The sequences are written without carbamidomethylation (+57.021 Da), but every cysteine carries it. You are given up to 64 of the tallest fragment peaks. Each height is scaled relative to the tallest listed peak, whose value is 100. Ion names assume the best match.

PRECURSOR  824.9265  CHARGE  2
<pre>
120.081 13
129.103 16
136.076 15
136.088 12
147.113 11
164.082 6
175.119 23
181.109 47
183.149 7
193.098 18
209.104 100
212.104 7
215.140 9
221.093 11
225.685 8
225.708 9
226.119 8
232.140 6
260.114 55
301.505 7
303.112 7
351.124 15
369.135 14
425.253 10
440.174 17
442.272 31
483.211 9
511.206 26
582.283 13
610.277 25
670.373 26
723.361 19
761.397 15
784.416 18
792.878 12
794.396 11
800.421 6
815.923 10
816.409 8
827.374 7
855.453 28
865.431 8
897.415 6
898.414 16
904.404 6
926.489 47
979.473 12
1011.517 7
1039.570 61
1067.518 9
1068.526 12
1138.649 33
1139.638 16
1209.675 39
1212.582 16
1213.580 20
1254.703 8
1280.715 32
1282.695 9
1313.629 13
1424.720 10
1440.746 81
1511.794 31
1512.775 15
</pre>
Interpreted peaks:
175.119: y1
181.109: a2
209.104: b2
212.104: internal NP
232.140: y2
303.112: internal ACA
351.124: b3-H2O
369.135: b3
425.253: y4-NH3
440.174: b4
442.272: y4
483.211: a5
511.206: b5
582.283: a6
610.277: b6
670.373: y6
723.361: b7
784.416: y7
794.396: b8
815.923: precursor-H2O^2+
816.409: precursor-NH3^2+
855.453: y8
865.431: b9
926.489: y9
979.473: b10
1039.570: y10
1138.649: y11
1209.675: y12
1280.715: y13
1440.746: y14
1511.794: y15
Ranked matches:
  HACAAVLAANPMPLGR (99%)
Chemical formula: C70H117N23O19S2; Monoisotopic mass: 1647.8338 Da; Error: +2.8 ppm; Intensity explained: 66%; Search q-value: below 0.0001; Observed mass: 1647.838 Da; Order taken from the database: P11-M12, P13-L14

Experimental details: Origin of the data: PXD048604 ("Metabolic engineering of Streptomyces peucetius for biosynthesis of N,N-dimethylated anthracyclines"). The sample was prepared from Streptomyces peucetius subsp. caesius. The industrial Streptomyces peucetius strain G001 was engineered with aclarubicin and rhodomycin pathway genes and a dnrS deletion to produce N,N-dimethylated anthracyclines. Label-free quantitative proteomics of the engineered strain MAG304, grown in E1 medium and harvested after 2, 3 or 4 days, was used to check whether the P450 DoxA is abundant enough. Cleavage enzyme: trypsin. Spectra from Q Exactive HF, fragmentation method HCD.